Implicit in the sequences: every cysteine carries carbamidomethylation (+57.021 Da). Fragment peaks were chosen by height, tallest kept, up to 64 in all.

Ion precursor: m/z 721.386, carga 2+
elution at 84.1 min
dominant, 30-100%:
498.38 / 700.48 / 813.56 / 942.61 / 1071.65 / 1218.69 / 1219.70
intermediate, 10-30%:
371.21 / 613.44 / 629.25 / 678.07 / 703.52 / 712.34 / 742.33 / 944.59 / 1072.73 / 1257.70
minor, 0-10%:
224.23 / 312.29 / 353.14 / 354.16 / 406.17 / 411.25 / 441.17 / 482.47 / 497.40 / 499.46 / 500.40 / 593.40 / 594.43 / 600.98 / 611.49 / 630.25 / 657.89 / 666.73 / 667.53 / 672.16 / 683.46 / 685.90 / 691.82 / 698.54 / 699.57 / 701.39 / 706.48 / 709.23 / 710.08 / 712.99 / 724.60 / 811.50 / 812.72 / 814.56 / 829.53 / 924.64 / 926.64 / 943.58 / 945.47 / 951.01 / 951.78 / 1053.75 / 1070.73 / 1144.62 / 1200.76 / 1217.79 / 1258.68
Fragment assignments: y_3 at 411.25, y_4 at 498.38, y_5 at 613.44, y_6 at 700.48, y_7 at 813.56, y_8 at 942.61, y_9 at 1071.65, y_10 at 1218.69, y_11^2+ at 678.07, b_2 at 224.23, b_3 at 371.21, b_4 at 500.40, b_5 at 629.25, b_6 at 742.33, b_7 at 829.53, b_8 at 944.59, b_10 at 1144.62, b_11 at 1257.70, y_6-NH3 at 683.46, y_8-H2O at 924.64, y_10-H2O at 1200.76, b_4-H2O at 482.47, b_5-H2O at 611.49, b_6-H2O at 724.60, b_7-H2O at 811.50, b_8-H2O at 926.64, prec-H2O^2+ at 712.34, y_4 iso1 at 499.46, b_5 iso1 at 630.25, y_6 iso1 at 701.39, y_7 iso1 at 814.56, y_8 iso1 at 943.58, b_8 iso1 at 945.47, y_9 iso1 at 1072.73, y_10 iso1 at 1219.70, b_11 iso1 at 1258.68
Peptide call: SK(+8.01)FEELSDSLIR(+10.01) (0.99)
Modified residues: a heavy SILAC label on K2 and a heavy SILAC label on R12 | Molecular formula: C50[13C]12H102N10[15N]6O22 | Share of listed intensity explained: 83% | Cleavages seen: 11 of 11 | Protein: Chaperone protein DnaK (dnaK, A6QHC3) | Position in protein: 273-284 | Order not fixed by the main ion series: none

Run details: In terms of species, the sample is from Staphylococcus aureus subsp. aureus str. Newman. Cleaved with trypsin. These are CID spectra. Fragments were measured at unit resolution, so match them within 0.5 m/z.